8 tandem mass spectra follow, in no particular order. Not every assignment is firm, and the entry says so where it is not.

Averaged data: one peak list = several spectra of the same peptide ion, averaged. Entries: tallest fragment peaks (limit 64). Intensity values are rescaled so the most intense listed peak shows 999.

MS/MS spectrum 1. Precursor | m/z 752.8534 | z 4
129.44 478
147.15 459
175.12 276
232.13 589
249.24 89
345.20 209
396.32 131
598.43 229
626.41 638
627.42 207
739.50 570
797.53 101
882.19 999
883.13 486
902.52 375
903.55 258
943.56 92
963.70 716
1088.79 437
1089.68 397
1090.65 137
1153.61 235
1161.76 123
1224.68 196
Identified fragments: 147.15 is y1 | 1153.61 is y10 | 1224.68 is y11 | 882.19 is y16++ | 963.70 is y17++ | 1088.79 is y19++ | 175.12 is b2 | 232.13 is b3 | 345.20 is b4 | 626.41 is y6-H2O
Assignment: SSGIPYEVHIYPGC[+57.0215]SHAFM[+15.9949]NTSPEALK
How sure: 0.90
Modifications: carbamidomethylation on C14 and oxidation on M19; Intensity explained: 56%; Cleavages seen: 9 of 26; Residues the ladder does not order: P5-V8, H9-I10, P12-H16, F18-L26

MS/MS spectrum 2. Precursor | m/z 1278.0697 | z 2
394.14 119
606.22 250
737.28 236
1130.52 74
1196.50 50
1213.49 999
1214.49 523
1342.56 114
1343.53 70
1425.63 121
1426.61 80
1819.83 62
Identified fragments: 1213.49 is y10 | 1425.63 is y12 | 737.28 is b7 | 1130.52 is b11 | 1342.56 is b13 | 1196.50 is y10-NH3 | 1214.49 is y10 M+1 | 1343.53 is b13 M+1 | 1426.61 is y12 M+1
Assignment: SPPDNPEPPAQPDPPIDEDEWGR
How sure: 0.60
Not ruled out: something else [0.40]

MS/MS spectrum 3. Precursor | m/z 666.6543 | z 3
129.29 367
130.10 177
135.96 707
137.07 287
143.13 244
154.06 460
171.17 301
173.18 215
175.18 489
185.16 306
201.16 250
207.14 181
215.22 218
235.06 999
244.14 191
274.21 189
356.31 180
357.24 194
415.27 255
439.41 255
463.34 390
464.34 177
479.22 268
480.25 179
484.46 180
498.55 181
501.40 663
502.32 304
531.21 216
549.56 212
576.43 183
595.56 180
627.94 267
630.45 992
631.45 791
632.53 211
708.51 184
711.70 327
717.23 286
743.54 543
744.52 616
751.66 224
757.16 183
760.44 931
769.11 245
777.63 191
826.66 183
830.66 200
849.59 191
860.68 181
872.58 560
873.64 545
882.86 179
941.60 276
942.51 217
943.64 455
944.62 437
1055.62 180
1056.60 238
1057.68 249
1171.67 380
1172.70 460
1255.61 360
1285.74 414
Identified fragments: 175.18 is y1 | 274.21 is y2 | 631.45 is y5 | 744.52 is y6 | 1057.68 is y9 | 1172.70 is y10 | 1285.74 is y11 | 760.44 is y13++ | 882.86 is y15++ | 235.06 is b2 | 479.22 is b4 | 357.24 is b6++ | 627.94 is b11++ | 484.46 is y4-H2O | 751.66 is y13-H2O++ | 207.14 is a2 | 632.53 is y5 M+1
Assignment: SM[+15.9949]EDPHLDLAEIEN[+0.9840]IVR
How sure: 0.99
Modifications: oxidation on M2 and deamidation on N14; Intensity explained: 32%; Cleavages seen: 9 of 16; Residues the ladder does not order: S1-M2, E3-D4, P5-H6, L9-E11, E13-I15

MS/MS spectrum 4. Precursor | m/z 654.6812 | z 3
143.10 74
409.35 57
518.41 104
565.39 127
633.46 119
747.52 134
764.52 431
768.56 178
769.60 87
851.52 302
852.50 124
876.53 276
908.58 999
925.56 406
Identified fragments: 764.52 is y6 | 851.52 is y7 | 908.58 is y8 | 925.56 is b8 | 747.52 is y6-NH3 | 409.35 is b4-NH3 | 768.56 is a7 | 852.50 is y7 M+1
Assignment: RVIGLQEEEGSSLEFLR
How sure: 0.90
Modifications: none; Intensity explained: 77%; Cleavages seen: 4 of 16; Residues the ladder does not order: R1-E8, S12-R17

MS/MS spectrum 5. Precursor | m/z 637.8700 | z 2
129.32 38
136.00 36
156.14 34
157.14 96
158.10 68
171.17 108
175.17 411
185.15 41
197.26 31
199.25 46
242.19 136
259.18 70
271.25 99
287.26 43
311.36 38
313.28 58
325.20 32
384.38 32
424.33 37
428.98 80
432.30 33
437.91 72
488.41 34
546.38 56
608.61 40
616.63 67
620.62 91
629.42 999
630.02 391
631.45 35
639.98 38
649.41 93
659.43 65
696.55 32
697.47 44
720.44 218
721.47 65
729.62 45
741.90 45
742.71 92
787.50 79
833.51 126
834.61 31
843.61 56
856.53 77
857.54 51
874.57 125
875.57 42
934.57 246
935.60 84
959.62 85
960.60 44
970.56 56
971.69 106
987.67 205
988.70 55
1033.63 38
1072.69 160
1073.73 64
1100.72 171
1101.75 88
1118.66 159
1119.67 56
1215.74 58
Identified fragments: 175.17 is y1 | 488.41 is y4 | 729.62 is y6 | 843.61 is y7 | 971.69 is y8 | 1118.66 is y9 | 432.30 is b3 | 546.38 is b4 | 659.43 is b5 | 787.50 is b6 | 874.57 is b7 | 987.67 is b8 | 1100.72 is b9 | 157.14 is y1-H2O | 271.25 is y2-NH3 | 384.38 is y3-NH3 | 287.26 is b2-NH3 | 856.53 is b7-H2O | 970.56 is b8-NH3 | 129.32 is a1 | 631.45 is a5 | 959.62 is a8 | 1072.69 is a9 | 875.57 is b7 M+1 | 988.70 is b8 M+1 | 1101.75 is b9 M+1 | 1119.67 is y9 M+1
Assignment: RFQNLQSLIR
How sure: 0.99
Modifications: none; Intensity explained: 39%; Cleavages seen: 9 of 9; Residues the ladder does not order: none

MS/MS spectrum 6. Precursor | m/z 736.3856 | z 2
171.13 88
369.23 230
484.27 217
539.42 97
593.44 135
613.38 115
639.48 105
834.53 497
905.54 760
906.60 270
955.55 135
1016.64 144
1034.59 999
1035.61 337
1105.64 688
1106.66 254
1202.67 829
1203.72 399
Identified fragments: 834.53 is y8 | 905.54 is y9 | 1034.59 is y10 | 1105.64 is y11 | 1202.67 is y12 | 1016.64 is y10-H2O | 539.42 is a6 | 906.60 is y9 M+1 | 1035.61 is y10 M+1 | 1106.66 is y11 M+1 | 1203.72 is y12 M+1
Assignment: VGLPAEADESGVVTK
How sure: 0.90
Modifications: none; Intensity explained: 84%; Cleavages seen: 5 of 14; Residues the ladder does not order: V1-L3, D8-K15

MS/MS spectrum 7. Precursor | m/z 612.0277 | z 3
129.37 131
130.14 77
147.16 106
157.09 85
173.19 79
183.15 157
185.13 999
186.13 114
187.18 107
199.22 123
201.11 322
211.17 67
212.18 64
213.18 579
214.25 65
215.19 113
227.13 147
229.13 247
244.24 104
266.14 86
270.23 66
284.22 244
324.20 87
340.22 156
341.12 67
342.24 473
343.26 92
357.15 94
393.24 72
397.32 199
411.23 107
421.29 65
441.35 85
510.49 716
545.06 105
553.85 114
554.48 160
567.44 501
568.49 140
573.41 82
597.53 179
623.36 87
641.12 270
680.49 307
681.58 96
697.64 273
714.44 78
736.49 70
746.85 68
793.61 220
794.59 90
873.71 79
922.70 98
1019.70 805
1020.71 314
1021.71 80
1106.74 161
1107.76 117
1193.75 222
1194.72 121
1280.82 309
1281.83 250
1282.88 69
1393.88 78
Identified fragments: 147.16 is y1 | 284.22 is y2 | 397.32 is y3 | 199.22 is y3++ | 567.44 is y5 | 680.49 is y6 | 793.61 is y7 | 922.70 is y8 | 1019.70 is y9 | 1106.74 is y10 | 553.85 is y10++ | 1193.75 is y11 | 597.53 is y11++ | 1280.82 is y12 | 641.12 is y12++ | 1393.88 is y13 | 697.64 is y13++ | 746.85 is y14++ | 213.18 is b2 | 342.24 is b3 | 441.35 is b4 | 266.14 is y2-H2O | 545.06 is y10-H2O++ | 324.20 is b3-H2O | 623.36 is b6-H2O | 185.13 is a2 | 510.49 is y4 or y9++ | 568.49 is y5 M+1 | 681.58 is y6 M+1 | 794.59 is y7 M+1 | 1020.71 is y9 M+1 | 1107.76 is y10 M+1 | 1194.72 is y11 M+1 | 1281.83 is y12 M+1
Assignment: VLEVLSSSPELLGLLHK
How sure: 0.99
Modifications: none; Intensity explained: 73%; Cleavages seen: 14 of 16; Residues the ladder does not order: V1-L2, G13-L14

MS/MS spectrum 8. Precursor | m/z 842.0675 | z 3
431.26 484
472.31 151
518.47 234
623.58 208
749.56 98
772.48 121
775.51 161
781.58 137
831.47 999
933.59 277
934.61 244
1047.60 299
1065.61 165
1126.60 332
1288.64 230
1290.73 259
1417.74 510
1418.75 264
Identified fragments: 431.26 is y4 | 831.47 is y8 | 1288.64 is b11 | 1417.74 is b12 | 1047.60 is b18++ | 1418.75 is b12 M+1
Assignment: SVHPVFEDDVYEYLGVEN[+0.9840]AVNK
How sure: 0.70
Not ruled out: SVHPVFEDDVYEYLGVENAVN[+0.9840]K [0.20]

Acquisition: Biological source: Zea mays. The spectra were recorded with HCD fragmentation. Low-resolution MS/MS; allow 0.5 m/z on fragment masses.